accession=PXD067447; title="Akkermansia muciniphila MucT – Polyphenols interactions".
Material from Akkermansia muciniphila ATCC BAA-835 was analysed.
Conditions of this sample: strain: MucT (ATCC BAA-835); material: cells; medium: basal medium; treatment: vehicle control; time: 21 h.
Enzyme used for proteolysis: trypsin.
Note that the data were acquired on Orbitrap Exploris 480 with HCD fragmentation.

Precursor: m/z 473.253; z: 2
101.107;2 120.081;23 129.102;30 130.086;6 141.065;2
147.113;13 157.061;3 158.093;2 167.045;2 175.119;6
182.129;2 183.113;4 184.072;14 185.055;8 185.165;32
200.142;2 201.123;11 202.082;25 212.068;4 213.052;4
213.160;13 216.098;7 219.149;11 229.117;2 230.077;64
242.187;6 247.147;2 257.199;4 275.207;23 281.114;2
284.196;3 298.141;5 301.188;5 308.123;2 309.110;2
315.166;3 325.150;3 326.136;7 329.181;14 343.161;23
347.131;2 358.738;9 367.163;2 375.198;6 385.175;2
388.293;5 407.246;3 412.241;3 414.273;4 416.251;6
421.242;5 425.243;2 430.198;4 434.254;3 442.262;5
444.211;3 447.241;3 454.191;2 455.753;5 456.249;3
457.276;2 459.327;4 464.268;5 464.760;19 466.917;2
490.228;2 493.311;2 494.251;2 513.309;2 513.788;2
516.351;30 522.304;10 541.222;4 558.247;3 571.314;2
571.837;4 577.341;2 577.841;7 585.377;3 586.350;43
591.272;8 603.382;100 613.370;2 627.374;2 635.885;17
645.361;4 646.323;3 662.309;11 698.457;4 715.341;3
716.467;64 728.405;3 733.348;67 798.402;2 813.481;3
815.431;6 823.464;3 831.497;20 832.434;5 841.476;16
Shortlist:
* LVAATDAER | very high, 99%
Modified residues: none
Chemical formula: C39H68N12O15
Share of listed intensity explained: 16%
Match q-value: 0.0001
Source protein: Uncharacterized protein (Amuc_1473, B2UL22)
Annotation: y7 at 733.35 | a2 at 185.17 | b2 at 213.16 | y6 at 662.31 | y5 at 591.27 | y1 at 175.12 | y3 at 375.20 | y7-H2O at 715.34 | b3 at 284.20 | b6 at 571.31 | y4 at 490.23 | y1-NH3 at 158.09
Probably mixed in: NDLSGAIKK/2 at m/z 473.27, with y1 at 147.11 | b2 at 230.08 | y2 at 275.21 | b3 at 343.16 | y3 at 388.29 | y4 at 459.33 | y5 at 516.35 | y6 at 603.38 | y7 at 716.47 | y8 at 831.50